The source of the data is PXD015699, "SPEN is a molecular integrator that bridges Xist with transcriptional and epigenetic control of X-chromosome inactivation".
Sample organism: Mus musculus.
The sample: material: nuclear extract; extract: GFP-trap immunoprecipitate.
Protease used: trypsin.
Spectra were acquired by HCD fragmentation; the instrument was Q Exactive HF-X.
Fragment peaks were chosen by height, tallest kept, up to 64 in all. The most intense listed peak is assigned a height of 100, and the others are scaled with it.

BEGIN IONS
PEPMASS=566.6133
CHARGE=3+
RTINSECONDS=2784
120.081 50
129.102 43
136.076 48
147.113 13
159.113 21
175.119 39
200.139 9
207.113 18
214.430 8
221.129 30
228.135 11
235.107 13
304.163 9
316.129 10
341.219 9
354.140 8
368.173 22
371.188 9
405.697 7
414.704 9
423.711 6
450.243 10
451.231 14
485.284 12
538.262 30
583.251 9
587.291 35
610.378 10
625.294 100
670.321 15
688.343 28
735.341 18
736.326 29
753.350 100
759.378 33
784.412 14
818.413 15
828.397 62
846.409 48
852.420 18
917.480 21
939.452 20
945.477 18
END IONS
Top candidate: ARFPDTASVQSSFER
Probability correct: 99%
Lower-ranked matches: -
Mods: none; Molecular formula: C73H112N22O25; Calculated mass: 1696.8169 Da; Precursor error: +0.7 ppm; Matched intensity: 75%; Bonds covered: 10 of 14; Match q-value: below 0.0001; Source protein: SAFB-like transcription modulator (Sltm, Q8CH25); Organism: Mus musculus; Neutral mass: 1696.818 Da
Annotation:
  120.081 imm F
  175.119 y1
  200.139 internal-VQ-CO
  207.113 internal-SF-CO
  228.135 internal-VQ
  235.107 internal-SF
  304.163 y2
  368.173 y6-H2O^2
  371.188 b7-H2O^2
  414.704 b8-H2O^2
  423.711 b8^2
  451.231 y3
  538.262 y4
  587.291 b5
  625.294 y5
  688.343 b6
  735.341 y6-H2O
  736.326 y6-NH3
  753.350 y6
  759.378 b7
  818.413 a8
  828.397 b8-H2O
  846.409 b8
  852.420 y7
  917.480 a9
  939.452 y8
  945.477 b9